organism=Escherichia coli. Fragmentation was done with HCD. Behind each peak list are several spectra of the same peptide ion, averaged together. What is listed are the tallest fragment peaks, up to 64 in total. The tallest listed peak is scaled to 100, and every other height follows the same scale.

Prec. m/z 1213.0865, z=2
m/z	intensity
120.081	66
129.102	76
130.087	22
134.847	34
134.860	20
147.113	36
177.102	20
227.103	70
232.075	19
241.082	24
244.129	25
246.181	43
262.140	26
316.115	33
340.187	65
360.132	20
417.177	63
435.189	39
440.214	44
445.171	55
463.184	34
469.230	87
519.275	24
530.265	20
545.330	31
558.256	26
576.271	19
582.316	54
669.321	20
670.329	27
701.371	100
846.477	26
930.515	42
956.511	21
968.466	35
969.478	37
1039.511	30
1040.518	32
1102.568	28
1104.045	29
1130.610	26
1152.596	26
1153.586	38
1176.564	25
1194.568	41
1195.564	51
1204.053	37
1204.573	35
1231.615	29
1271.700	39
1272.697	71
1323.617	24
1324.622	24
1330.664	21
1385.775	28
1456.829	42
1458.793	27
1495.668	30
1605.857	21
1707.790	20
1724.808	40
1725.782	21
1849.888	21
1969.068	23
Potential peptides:
- EEGFIEDFKVEGDTKPELELT (almost certain)
Mods: none; Formula: C108H165N23O40; Monoisotopic mass: 2424.1584 Da; Explained intensity: 49%; Source protein: Small ribosomal subunit protein uS8 (rpsH, P0A7W7); Residues: 42-62; Protein's organism: Escherichia coli; Order not fixed by the main ion series: E1-G3, E6-D7, G12-D13, T14-K15, P16-L20
Fragment assignments: 701.371 = y6+ | 930.515 = y8+ +TK | 1102.568 = y10+ +GD | 1231.615 = y11+ +E | 1330.664 = y12+ +V | 1458.793 = y13+ +K | 1605.857 = y14+ +F | 1849.888 = y16+ +ED | 316.115 = b3+ +EEG | 463.184 = b4+ +F | 576.271 = b5+ +I | 1194.568 = b10+ | 1323.617 = b11+ +E | 1495.668 = b13+ +GD | 1724.808 = b15+ +TK | 1153.586 = b20++ | 241.082 = b2-H2O+ | 445.171 = b4-H2O+ | 558.256 = b5-H2O+ | 1176.564 = b10-H2O+ | 1707.790 = b15-NH3+ | 435.189 = a4+ | 1204.573 = precursor-NH3++ | 340.187 = int PEL | 469.230 = int PELE | 582.316 = int PELEL | 120.081 = imm(F) | 1195.564 = b10+ iso1 | 1324.622 = b11+ iso1